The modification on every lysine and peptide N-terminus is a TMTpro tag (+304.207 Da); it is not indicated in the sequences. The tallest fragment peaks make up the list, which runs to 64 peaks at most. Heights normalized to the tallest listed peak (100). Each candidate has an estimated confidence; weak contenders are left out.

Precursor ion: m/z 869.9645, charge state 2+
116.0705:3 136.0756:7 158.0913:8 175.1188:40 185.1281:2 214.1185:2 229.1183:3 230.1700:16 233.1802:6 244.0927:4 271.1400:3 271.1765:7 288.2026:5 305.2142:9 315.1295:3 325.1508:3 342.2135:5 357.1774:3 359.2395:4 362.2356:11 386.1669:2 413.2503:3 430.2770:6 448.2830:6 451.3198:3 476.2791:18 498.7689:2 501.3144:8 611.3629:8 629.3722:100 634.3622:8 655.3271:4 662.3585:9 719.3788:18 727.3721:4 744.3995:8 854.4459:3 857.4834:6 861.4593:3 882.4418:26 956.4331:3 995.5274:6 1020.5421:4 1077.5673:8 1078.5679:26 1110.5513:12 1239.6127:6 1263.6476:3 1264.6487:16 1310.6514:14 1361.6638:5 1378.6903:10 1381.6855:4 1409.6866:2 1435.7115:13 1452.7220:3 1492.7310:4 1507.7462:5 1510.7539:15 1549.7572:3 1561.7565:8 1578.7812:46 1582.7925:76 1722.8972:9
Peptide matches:
  GNWGYLDQAAALR | 99%
Mods: only the fixed ones | Elemental formula: C72[13C]7H120N20[15N]2O22 | Share of listed intensity explained: 54% | Cleavages seen: 12 of 12 | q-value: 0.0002 | Protein's organism: Mus musculus | Observed mass: 1737.914 Da | Order not shown by the fragments: none
Peak identities:
y(6)	629.3722
y(1)	175.1188
b(5)	882.4418
b(2)	476.2791
b(4)	719.3788
b(7)	1110.5513
b(1)	362.2356
b(3)	662.3585
intact tag	305.2142
y(10)	1077.5673
a(3)	634.3622
y(7)	744.3995
y(5)	501.3144
y(1)-17	158.0913
Y immonium	136.0756
y(2)-17	271.1765
a(2)	448.2830
y(4)	430.2770
y(8)	857.4834
b(6)	995.5274
y(2)	288.2026
y(3)-17	342.2135
y(3)	359.2395
int DQ	244.0927
y(7)-17	727.3721
y(9)	1020.5421
int DQA	315.1295
a(5)	854.4459
y(11)	1263.6476
int QAA	271.1400
y(4)-17	413.2503
int LDQ	357.1774
int LD	229.1183
int DQAA	386.1669
int AL	185.1281
int AAA	214.1185

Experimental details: Species of origin: Mus musculus. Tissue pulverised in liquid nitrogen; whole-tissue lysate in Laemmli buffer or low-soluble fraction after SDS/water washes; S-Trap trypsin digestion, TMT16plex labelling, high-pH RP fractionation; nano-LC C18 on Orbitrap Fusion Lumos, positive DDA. Conditions of this sample: strain: C57BL/6J; genotype: wild type; mixed in run: ages 6, 15, 24 and 30 months. Digestion enzyme: trypsin. Mass spectrometer used: Orbitrap Fusion Lumos.